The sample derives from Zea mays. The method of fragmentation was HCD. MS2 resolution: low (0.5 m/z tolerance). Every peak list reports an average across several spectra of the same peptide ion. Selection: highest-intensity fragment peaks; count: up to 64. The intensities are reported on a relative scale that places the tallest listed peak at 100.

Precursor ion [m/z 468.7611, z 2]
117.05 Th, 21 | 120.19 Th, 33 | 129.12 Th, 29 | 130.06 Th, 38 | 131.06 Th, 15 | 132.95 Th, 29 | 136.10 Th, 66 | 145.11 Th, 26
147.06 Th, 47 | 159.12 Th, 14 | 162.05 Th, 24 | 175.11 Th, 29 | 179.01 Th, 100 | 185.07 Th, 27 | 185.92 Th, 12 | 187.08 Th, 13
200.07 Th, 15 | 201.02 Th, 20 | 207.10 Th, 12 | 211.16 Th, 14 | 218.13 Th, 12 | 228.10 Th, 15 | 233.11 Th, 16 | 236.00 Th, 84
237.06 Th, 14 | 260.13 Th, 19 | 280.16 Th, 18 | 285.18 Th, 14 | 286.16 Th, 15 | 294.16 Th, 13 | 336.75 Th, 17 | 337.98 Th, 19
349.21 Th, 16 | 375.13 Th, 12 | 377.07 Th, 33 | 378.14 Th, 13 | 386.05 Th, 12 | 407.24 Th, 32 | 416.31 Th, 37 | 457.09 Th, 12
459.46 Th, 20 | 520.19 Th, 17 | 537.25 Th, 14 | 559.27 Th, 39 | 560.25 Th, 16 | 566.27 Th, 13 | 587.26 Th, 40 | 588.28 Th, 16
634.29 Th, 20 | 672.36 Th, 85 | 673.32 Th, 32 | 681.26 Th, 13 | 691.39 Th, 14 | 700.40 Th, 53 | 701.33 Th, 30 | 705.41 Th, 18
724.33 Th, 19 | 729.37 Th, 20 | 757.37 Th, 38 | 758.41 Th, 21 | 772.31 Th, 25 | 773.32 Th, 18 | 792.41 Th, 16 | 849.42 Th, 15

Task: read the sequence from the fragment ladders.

Charge 2+ and m/z 468.7611 put the neutral mass of the precursor at 935.508 Da.

The y series goes from the C-terminus, and its starting value is water plus a proton (19.018):
y1 147.06: +128.04 = K/Q
y2 260.13: +113.07 = L/I
y3 407.24: +147.11 = F
y4 520.19: +112.95 = L/I
y5 634.29: +114.10 = N
y6 705.41: +71.12 = A
y7 792.41: +87.00 = S
y8 849.42: +57.01 = G
Last y -> MH+ (whole peptide): 87.09 = S

The peptide assignment is SGSANIFIK, for which the calculated mass is 935.508 Da. The ladders do not distinguish L from I or K from Q.

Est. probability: 0.99
Peak assignments: 117.05: a2 | 120.19: imm(F) | 129.12: y1-H2O | 145.11: b2 | 147.06: y1 | 260.13: y2 | 285.18: b4-H2O | 407.24: y3 | 520.19: y4 | 634.29: y5 | 705.41: y6 | 772.31: b8-H2O | 792.41: y7 | 849.42: y8